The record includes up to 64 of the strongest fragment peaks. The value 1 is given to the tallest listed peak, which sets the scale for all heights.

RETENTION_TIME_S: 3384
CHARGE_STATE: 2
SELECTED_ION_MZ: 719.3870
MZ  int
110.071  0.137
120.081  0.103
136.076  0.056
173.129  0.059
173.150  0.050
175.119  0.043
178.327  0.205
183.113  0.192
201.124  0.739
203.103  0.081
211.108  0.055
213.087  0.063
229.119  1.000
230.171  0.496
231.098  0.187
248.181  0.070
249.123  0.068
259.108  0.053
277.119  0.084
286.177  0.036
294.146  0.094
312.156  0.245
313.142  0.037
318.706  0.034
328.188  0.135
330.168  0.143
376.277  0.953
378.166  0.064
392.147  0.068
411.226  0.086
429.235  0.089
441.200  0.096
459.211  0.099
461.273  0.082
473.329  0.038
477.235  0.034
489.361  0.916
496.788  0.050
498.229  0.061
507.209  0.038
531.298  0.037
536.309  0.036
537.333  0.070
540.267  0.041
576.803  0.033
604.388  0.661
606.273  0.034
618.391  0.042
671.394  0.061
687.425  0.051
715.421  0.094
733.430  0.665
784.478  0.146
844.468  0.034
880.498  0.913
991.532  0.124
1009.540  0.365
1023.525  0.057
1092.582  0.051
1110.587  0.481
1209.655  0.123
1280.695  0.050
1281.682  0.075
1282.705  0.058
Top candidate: VEVTEFEDIK[TMT6plex] (99%)
Modified residues: a TMT 6/10/11-plex tag on K10
Elemental formula: C62[13C]4H105N12[15N]O22
Explained intensity: 81%
Precursor neutral mass: 1436.759 Da
Fragment ions:
* 120.081 = immonium F
* 201.124 = a2
* 203.103 = internal TE-CO
* 211.108 = b2-H2O
* 213.087 = internal TE-H2O
* 229.119 = b2
* 230.171 = whole tag
* 231.098 = internal TE
* 249.123 = internal EF-CO
* 259.108 = internal EF-H2O
* 277.119 = internal EF
* 312.156 = internal EVT-H2O
* 328.188 = b3
* 330.168 = internal EVT
* 376.277 = y1
* 378.166 = internal TEF
* 392.147 = internal FED
* 411.226 = b4-H2O
* 429.235 = b4
* 459.211 = internal EVTE
* 477.235 = internal VTEF
* 489.361 = y2
* 507.209 = internal TEFE
* 540.267 = b5-H2O
* 604.388 = y3
* 715.421 = y4-H2O
* 733.430 = y4
* 880.498 = y5
* 991.532 = y6-H2O
* 1009.540 = y6
* 1092.582 = y7-H2O
* 1110.587 = y7
* 1209.655 = y8

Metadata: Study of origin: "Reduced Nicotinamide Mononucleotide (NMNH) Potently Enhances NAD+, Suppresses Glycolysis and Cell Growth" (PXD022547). The biological material was derived from Homo sapiens. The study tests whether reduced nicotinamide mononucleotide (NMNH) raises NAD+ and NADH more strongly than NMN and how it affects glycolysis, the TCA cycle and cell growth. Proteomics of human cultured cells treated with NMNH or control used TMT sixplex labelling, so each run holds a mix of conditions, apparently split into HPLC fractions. Experimental condition: material: cultured cells. The proteins were cleaved with trypsin. The spectra come from Orbitrap Fusion Lumos, and fragmentation was by HCD.